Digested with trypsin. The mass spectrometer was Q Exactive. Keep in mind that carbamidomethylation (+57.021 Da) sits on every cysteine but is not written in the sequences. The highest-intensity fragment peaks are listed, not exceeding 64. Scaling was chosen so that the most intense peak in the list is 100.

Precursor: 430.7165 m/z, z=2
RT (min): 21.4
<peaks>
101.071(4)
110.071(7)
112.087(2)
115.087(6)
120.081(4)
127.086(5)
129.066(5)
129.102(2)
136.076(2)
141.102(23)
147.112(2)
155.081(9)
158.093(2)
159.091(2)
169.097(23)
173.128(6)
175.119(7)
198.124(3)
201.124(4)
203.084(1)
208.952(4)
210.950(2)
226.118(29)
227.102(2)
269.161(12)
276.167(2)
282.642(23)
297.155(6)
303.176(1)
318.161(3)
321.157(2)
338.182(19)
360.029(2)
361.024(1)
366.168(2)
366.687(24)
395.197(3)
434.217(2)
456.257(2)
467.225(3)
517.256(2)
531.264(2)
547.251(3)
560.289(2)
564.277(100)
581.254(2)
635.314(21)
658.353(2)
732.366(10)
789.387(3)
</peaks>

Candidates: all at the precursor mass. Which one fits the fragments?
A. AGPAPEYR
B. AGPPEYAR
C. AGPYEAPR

Candidate A. How many b and y ions match? 14 for A, 9 for B and 9 for C.

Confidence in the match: very strong
Assignments: y1 = 175.119; y2 = 338.182; y3 = 467.225; y4 = 564.277; y4^2 = 282.642; y5 = 635.314; y5^2 = 318.161; y6 = 732.366; y6^2 = 366.687; y7 = 789.387; y7^2 = 395.197; b2 = 129.066; b3 = 226.118; b4 = 297.155; y1-NH3 = 158.093; y2-NH3 = 321.157; y4-NH3 = 547.251; a2 = 101.071; a3 = 198.124; a4 = 269.161; int GP-CO = 127.086; int PA-CO = 141.102; int GP = 155.081; int PA = 169.097; int PE = 227.102; Imm-R-NH3 = 112.087; Imm-Y = 136.076